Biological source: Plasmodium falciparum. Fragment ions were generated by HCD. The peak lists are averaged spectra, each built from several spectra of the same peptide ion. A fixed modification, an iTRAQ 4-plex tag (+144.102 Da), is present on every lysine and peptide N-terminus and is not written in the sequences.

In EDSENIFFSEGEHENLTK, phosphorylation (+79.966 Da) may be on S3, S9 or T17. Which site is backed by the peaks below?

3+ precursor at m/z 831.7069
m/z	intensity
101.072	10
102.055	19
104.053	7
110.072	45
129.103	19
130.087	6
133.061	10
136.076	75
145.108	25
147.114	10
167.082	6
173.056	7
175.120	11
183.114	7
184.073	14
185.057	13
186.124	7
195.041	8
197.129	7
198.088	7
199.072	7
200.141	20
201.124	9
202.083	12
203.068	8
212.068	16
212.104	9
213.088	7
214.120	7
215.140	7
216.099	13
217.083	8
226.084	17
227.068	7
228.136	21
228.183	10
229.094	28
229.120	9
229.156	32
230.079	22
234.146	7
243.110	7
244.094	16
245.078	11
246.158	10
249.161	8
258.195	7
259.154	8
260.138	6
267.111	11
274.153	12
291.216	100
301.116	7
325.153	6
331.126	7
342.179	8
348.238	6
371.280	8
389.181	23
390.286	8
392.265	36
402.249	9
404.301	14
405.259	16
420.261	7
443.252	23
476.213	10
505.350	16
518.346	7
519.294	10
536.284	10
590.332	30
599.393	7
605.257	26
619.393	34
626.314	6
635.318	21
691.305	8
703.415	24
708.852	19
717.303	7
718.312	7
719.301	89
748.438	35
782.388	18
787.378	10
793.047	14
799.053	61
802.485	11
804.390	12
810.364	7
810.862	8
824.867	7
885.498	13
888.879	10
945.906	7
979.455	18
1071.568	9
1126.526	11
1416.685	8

The modification sits at S9, so the peptide is EDSENIFFS[+79.9663]EGEHENLTK. b4+ at 605.257, b5+ at 719.301 and b7+ at 979.455: consistent with S9, not with S3. For y2+ at 392.265, y4+ at 619.393 and y5+ at 748.438, S9 gives a match and placement on T17 gives none.

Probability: 99%
Annotation: 291.216 y1+; 719.301 b5+; 799.053 precursor-H3PO4+++; 110.072 imm H; 392.265 y2+; 748.438 y5+; 619.393 y4+; 605.257 b4+; 145.108 intact tag; 443.252 y6++; 389.181 b2+; 635.318 y10-H3PO4++; 228.136 NI internal; 200.141 NI-CO internal; 708.852 y11-H3PO4++; 102.055 imm E; 979.455 b7+; 782.388 y12-H3PO4++; 226.084 EN-H2O internal; 244.094 EN internal; 505.350 y3+; 185.057 DS-H2O internal; 216.099 EN-CO internal; 885.498 y6+; 274.153 b1+; 1126.526 b8+; 267.111 EH internal; 888.879 b14-H3PO4++; 246.158 a1+; 536.284 y8++; 476.213 b3+; 1071.568 y8+; 1416.685 y11-H3PO4+; 217.083 SE internal; 691.305 a5+; 203.068 DS internal; 199.072 SE-H2O internal; 945.906 b15-H3PO4++; 215.140 LT internal; 197.129 LT-H2O internal; 331.126 SEN internal